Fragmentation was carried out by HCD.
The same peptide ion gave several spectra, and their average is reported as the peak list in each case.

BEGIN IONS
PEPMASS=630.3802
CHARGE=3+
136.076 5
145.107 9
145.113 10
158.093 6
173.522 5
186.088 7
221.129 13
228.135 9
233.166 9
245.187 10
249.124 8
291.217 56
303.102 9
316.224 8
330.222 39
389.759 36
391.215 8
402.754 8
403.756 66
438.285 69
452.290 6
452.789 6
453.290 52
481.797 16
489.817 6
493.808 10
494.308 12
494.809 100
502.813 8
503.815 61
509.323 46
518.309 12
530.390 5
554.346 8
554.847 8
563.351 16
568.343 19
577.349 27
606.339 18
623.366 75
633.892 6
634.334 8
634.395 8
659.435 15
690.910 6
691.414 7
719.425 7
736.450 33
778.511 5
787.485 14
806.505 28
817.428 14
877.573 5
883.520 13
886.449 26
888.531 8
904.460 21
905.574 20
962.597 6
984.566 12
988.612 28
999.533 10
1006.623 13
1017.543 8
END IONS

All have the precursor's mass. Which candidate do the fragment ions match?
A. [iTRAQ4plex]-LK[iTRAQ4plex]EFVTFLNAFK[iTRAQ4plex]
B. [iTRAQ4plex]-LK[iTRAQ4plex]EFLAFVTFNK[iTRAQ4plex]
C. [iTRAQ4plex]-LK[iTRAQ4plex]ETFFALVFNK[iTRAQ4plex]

A
b and y ions matched: 19 for A, 6 for B and 5 for C.

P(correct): 99%
Matched peaks:
  494.809 b6-H2O^2
  623.366 y4
  438.285 y2
  403.756 b4^2
  503.815 b6^2
  291.217 y1
  453.290 b5^2
  509.323 y3
  330.222 b3^2
  736.450 y5
  988.612 b6-H2O
  806.505 b4
  577.349 b7^2
  905.574 b5
  568.343 b7-H2O^2
  606.339 y4-NH3
  659.435 b3
  883.520 y6
  1006.623 b6
  221.129 internal-TF-CO
  984.566 y7
  228.135 internal-LN
  145.107 intact tag
  249.124 internal-TF
  634.395 b8^2+i
  719.425 y5-NH3
  691.414 b9^2+i
  186.088 internal-NA
  690.910 b9^2
  158.093 internal-NA-CO
  633.892 b8^2
  530.390 b2
  778.511 a4
  877.573 a5